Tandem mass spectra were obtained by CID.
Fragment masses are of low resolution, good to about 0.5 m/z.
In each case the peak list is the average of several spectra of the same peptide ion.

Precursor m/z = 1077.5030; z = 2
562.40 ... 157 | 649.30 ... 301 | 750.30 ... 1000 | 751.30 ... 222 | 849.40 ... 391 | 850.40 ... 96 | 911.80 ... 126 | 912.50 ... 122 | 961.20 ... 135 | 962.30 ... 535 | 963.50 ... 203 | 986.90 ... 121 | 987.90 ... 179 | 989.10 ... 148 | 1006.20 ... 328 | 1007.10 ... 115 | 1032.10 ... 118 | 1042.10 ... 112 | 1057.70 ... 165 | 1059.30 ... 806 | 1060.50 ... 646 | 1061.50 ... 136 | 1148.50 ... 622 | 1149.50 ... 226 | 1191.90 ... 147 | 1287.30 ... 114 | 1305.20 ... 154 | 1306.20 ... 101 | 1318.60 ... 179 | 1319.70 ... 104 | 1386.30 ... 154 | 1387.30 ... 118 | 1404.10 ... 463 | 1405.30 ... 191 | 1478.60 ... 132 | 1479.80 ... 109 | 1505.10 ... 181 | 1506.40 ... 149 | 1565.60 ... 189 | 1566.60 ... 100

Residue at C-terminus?
The residue is arginine (R).

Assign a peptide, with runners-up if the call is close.
TMVEQSC[Carbamidomethyl]GIADLVTSC[Carbamidomethyl]LGGR (99%)

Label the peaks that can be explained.
562.40 -> y5, 649.30 -> y6 +S, 750.30 -> y7 +T, 849.40 -> y8 +V, 962.30 -> y9 +L, 1148.50 -> y11 +AD, 1318.60 -> y13 +GI, 1478.60 -> y14 +C[Carbamidomethyl], 1565.60 -> y15 +S, 911.80 -> y17²⁺ +EQ, 1006.20 -> b9, 1059.30 -> b10-H2O, 751.30 -> y7 M+1, 850.40 -> y8 M+1, 1007.10 -> b9 M+1, 1060.50 -> b10-H2O M+1, 1149.50 -> y11 M+1, 1319.70 -> y13 M+1, 1566.60 -> y15 M+1

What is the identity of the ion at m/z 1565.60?
That peak, m/z 1565.60, is y15: the last 15 residues (SCGIADLVTSCLGGR), charge 1+.

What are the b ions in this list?
b9.

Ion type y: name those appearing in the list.
y5, y6, y7, y8, y9, y11, y13, y14, y15 and y17.

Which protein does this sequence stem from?
Glycerol-3-phosphate dehydrogenase [NAD(+)] 1 (gpd1, P21696), residues 277 to 296.